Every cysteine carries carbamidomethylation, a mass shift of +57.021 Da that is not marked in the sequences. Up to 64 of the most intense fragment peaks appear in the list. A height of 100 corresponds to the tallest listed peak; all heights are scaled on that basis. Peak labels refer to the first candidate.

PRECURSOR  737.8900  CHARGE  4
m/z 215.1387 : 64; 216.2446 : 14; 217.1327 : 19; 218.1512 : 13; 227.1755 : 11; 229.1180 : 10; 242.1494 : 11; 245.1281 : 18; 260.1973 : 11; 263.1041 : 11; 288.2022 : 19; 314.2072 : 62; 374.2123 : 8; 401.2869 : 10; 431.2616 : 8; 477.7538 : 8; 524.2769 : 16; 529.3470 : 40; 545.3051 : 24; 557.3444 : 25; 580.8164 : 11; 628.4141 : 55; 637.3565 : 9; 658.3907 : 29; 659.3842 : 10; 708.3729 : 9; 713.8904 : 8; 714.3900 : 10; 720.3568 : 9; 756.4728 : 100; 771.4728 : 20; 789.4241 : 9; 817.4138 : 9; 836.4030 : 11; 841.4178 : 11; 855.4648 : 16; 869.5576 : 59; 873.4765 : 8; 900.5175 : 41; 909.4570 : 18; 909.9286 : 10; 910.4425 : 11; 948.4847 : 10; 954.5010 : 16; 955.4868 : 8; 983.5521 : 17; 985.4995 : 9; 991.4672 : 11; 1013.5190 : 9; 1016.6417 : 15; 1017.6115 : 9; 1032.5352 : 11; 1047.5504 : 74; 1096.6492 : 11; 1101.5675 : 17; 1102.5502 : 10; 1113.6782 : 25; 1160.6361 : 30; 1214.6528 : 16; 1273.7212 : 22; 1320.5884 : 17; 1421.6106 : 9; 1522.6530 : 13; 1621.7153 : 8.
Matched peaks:
288.2022	y2 +LR
401.2869	y3 +I
529.3470	y4 +Q
628.4141	y5 +V
756.4728	y6 +Q
869.5576	y7 +L
1113.6782	y9 +PF
557.3444	y9++
215.1387	b2 +TL
314.2072	b3 +V
817.4138	b16++
1096.6492	y9-NH3
Peptide: TLVTTGYSTEHSISGVSDPFLQVQILR
Chance of being right: 90%
PTMs: none
Molecular formula: C131H210N34O43
Backbone bonds with an ion: 10 of 26
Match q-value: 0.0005
Organism: Mus musculus
Residues whose order the peaks leave open: T1-L2, T4-V16, S17-D18, P19-F20, L26-R27

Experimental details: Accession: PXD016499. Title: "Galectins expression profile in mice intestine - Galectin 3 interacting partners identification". Taxonomy: Mus musculus. Conditions of this sample: strain: C57BL/6; material: jejunum enterocytes. enzyme=trypsin. How were the ions fragmented? By HCD.